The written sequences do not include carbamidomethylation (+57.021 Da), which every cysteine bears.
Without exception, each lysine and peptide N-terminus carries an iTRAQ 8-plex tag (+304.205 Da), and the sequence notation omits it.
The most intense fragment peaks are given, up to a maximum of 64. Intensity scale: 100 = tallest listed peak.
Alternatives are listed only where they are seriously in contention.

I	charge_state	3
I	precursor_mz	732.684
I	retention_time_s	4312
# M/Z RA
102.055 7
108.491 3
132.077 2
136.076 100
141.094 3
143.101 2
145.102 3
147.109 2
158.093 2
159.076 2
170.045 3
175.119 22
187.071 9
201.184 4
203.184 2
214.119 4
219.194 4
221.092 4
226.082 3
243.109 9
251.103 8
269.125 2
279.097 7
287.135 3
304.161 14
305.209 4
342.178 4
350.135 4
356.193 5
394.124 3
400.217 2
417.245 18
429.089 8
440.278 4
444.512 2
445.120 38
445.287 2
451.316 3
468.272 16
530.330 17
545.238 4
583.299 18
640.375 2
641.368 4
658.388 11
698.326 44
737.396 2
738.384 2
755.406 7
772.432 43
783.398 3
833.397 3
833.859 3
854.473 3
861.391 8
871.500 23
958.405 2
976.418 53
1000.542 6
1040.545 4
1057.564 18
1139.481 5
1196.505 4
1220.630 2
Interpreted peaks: immonium E (102.055) | immonium Y (136.076) | y1-NH3 (158.093) | int(GE-CO) (159.076) | y1 (175.119) | int(GE) (187.071) | int(VN) (214.119) | int(YG) (221.092) | int(NQ) (243.109) | int(DY-CO) (251.103) | int(DY) (279.097) | y2-NH3 (287.135) | y2 (304.161) | tag ion (305.209) | int(VNQ) (342.178) | int(YGE) (350.135) | int(NQL) (356.193) | int(DDY) (394.124) | y3-NH3 (400.217) | y3 (417.245) | a1 (440.278) | b1 (468.272) | y4 (530.330) | b2 (583.299) | y5-H2O (640.375) | y5 (658.388) | b3 (698.326) | y6-NH3 (755.406) | y6 (772.432) | a4 (833.397) | y7-NH3 (854.473) | b4 (861.391) | y7 (871.500) | b5-H2O (958.405) | b5 (976.418) | y8 (1000.542) | y9-NH3 (1040.545) | y9 (1057.564) | b6 (1139.481) | b7 (1196.505) | y10 (1220.630)
Possible sequences:
1. YDDYDYGEVNQLLER	99%
Modifications: only the fixed ones
Calculated monoisotopic mass: 2195.0325 Da
Bond coverage: 14 of 14
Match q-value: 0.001
Observed mass: 2195.030 Da

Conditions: Organism: Rattus rattus. Sample conditions: material: INS-1E insulinoma cells; strain: INS-1E. The peptides come from proteins digested with trypsin. The instrument in this experiment was LTQ Orbitrap Velos; ions were fragmented by HCD.